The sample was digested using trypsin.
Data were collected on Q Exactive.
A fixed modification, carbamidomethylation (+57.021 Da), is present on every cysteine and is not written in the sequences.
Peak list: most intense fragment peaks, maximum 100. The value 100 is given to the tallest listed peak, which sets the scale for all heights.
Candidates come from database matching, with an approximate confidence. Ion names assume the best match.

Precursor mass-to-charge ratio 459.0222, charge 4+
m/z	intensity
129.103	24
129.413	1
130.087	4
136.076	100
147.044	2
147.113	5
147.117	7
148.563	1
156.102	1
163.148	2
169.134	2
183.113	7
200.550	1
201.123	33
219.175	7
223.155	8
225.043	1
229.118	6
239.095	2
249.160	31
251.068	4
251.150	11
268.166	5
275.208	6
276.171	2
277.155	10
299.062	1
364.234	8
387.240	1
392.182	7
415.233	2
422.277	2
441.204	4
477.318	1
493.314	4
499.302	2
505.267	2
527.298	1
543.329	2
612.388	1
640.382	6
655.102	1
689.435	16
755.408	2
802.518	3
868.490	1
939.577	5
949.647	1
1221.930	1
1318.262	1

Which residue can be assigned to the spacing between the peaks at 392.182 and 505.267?
The gap is 113.085, which matches leucine or isoleucine (L/I), residue mass 113.084.

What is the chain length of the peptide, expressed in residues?
Length: 15 residues.

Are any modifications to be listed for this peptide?
Nope.

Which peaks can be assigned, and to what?
129.103 (y1-H2O) | 130.087 (y1-NH3) | 136.076 (imm(Y)) | 147.113 (y1) | 201.123 (internal-LD-CO) | 223.155 (internal-IH-CO) | 229.118 (internal-LD) | 249.160 (a2) | 251.150 (internal-IH) | 268.166 (internal-PVA) | 275.208 (y2) | 276.171 (internal-FK) | 277.155 (b2) | 364.234 (internal-LIH) | 392.182 (b3) | 415.233 (internal-PVAF) | 422.277 (y3) | 477.318 (internal-LIHI) | 493.314 (y4) | 505.267 (b4) | 527.298 (internal-YLIH) | 543.329 (internal-PVAFK) | 689.435 (y6) | 802.518 (y7) | 939.577 (y8)

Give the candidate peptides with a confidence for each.
YLDLYLIHIPVAFKK (confidence 99%)